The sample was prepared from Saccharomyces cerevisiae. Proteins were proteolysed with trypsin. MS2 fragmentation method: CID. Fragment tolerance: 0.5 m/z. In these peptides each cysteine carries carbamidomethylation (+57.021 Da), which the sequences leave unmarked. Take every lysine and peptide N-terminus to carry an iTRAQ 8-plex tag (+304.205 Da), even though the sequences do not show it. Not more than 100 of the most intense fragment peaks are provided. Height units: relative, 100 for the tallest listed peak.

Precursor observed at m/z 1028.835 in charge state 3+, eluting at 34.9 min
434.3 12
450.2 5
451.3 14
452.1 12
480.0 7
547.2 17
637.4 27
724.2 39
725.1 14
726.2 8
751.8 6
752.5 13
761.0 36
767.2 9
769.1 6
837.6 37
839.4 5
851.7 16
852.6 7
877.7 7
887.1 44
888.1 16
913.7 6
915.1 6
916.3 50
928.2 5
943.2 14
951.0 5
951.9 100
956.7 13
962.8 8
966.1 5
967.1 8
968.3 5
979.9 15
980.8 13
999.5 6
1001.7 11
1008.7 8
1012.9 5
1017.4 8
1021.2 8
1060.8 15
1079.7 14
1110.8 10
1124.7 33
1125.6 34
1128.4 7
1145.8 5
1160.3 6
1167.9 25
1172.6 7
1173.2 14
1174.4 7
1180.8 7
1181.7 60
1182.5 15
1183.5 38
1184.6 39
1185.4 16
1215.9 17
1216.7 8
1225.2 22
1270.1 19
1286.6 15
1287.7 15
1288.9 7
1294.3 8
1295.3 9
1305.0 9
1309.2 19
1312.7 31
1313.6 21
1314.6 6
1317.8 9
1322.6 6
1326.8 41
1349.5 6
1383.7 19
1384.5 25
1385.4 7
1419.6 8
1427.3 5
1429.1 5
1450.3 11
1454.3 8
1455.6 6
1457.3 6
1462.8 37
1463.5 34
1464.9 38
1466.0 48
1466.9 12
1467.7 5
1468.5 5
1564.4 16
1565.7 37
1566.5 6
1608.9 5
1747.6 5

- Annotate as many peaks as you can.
  451.3 = y1 +K, 637.4 = y2 +W, 724.2 = y3 +S, 837.6 = y4 +I, 1183.5 = y7 +GCE, 1312.7 = y8 +E, 1383.7 = y9 +A, 761.0 = y10²⁺ +H, 956.7 = y13²⁺ +IYD, 434.3 = b1 +E, 547.2 = b2 +L, 1286.6 = b9, 851.7 = b12²⁺ +YDH, 887.1 = b13²⁺ +A, 951.9 = b14²⁺ +E, 979.9 = b15²⁺ +G, 1124.7 = b17²⁺ +CE, 1317.8 = b20²⁺ +ISW, 725.1 = y3 isotope, 1287.7 = b9 isotope, 1313.6 = y8 isotope

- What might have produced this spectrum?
  - ELGYSGDFIYDHAEGCEISWK (0.99)